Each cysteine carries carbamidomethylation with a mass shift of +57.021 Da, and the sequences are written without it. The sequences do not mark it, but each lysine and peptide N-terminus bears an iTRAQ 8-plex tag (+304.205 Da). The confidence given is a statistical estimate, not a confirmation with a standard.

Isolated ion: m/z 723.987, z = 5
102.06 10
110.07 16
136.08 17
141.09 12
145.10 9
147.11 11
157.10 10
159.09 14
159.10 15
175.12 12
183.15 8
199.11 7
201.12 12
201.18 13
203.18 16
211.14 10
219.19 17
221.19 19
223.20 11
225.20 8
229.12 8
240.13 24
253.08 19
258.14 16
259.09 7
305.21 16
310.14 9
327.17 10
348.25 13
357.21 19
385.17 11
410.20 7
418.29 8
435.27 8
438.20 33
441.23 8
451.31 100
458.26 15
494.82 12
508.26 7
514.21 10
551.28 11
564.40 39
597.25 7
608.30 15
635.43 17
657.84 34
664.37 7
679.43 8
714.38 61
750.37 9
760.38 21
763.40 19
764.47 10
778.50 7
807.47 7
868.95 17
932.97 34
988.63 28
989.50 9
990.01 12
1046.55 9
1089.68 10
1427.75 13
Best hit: RDTGNYGFVLPPDQIIPTGEETFEALK, fairly confident, 90%
Monoisotopic mass: 3614.9082 Da
Intensity explained: 45%
Bonds covered: 10 of 26
Specificity: one end was not made by the enzyme
Identified fragments:
- 102.06: Imm-E
- 136.08: Imm-Y
- 310.14: internal PPD
- 385.17: internal PTGE
- 438.20: internal PPDQ
- 451.31: y1+
- 514.21: internal PTGEE
- 551.28: internal PPDQI
- 564.40: y2+
- 608.30: b8++
- 635.43: y3+
- 657.84: b9++
- 714.38: b10++
- 763.40: y11++
- 868.95: b13++
- 932.97: b14++
- 1046.55: y16++
- 1427.75: b10+

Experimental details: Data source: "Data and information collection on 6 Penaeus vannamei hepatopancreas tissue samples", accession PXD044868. The biological material was derived from Penaeus vannamei. Conditions of this sample: material: hepatopancreas; treatment: white spot syndrome virus infection; time: 12 h post infection. The enzyme used for digestion was trypsin. The experiment used Q Exactive HF as its mass spectrometer.